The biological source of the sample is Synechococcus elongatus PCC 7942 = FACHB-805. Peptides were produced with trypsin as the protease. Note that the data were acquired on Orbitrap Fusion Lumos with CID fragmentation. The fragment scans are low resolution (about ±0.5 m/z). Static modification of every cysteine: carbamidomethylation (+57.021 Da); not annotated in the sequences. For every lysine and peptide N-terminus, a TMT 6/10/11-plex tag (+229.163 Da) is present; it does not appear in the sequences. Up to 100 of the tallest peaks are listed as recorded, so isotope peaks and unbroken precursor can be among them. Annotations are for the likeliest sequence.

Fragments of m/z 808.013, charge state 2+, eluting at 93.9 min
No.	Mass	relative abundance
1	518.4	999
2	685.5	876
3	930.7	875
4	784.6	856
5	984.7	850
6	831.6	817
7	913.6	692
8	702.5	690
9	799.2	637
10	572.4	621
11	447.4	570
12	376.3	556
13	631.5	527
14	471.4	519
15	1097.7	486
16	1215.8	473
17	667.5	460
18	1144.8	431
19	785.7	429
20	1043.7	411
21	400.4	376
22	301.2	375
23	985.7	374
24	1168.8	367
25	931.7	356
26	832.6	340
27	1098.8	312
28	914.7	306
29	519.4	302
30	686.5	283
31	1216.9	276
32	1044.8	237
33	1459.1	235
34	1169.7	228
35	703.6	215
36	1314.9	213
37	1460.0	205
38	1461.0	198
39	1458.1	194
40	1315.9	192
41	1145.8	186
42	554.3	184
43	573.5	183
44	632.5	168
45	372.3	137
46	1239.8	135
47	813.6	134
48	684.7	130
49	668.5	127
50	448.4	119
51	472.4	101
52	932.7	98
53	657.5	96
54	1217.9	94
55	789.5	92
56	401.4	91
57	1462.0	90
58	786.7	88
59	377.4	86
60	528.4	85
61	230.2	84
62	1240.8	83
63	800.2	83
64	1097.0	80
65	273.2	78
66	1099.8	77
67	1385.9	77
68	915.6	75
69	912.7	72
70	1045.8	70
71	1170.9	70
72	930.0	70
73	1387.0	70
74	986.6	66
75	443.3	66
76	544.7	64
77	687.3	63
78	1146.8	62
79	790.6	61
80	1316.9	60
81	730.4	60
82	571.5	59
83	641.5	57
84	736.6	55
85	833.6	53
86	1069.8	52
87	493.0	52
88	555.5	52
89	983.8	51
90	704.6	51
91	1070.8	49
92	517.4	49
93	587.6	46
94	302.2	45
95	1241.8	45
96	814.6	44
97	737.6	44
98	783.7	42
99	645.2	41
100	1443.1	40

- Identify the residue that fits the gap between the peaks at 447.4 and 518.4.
  The step is 71.0; alanine (A) has residue mass 71.0 and matches it.

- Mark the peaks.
  y3 = 518.4, b5 = 685.5, y7 = 930.7, b6 = 784.6, b8 = 984.7, y6 = 831.6, b7 = 913.6, y5 = 702.5, prec-H2O^2+ = 799.2, b4 = 572.4, y2 = 447.4, y1 = 376.3, y4 = 631.5, b3 = 471.4, b9 = 1097.7, y10 = 1215.8, b5-H2O = 667.5, y9 = 1144.8, b6 iso1 = 785.7, y8 = 1043.7, b2 = 400.4, b1 = 301.2, b8 iso1 = 985.7, b10 = 1168.8, y7 iso1 = 931.7, y6 iso1 = 832.6, b9 iso1 = 1098.8, b7 iso1 = 914.7, y3 iso1 = 519.4, b5 iso1 = 686.5, y10 iso1 = 1216.9, y8 iso1 = 1044.8, b10 iso1 = 1169.7, y5 iso1 = 703.6, y11 = 1314.9, y11 iso1 = 1315.9, y9 iso1 = 1145.8, b4-H2O = 554.3, b4 iso1 = 573.5, y4 iso1 = 632.5, a2 = 372.3, b11 = 1239.8, y6-H2O = 813.6, b5-H2O iso1 = 668.5, y2 iso1 = 448.4, b3 iso1 = 472.4, a5 = 657.5, b2 iso1 = 401.4, y1 iso1 = 377.4, b11 iso1 = 1240.8, a1 = 273.2, y7-H2O = 912.7, a3 = 443.3, a9 = 1069.8, b4-H2O iso1 = 555.5

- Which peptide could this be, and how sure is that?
  AVATLVEAIAAK (confidence 99%)

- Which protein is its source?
  Chaperonin GroEL 2 (groEL2, Q5N3T6, Synechococcus sp.), residues 122 to 133.

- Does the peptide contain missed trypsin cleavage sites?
  None present.

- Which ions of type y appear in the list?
  y1, y2, y3, y4, y5, y6, y7, y8, y9, y10 and y11.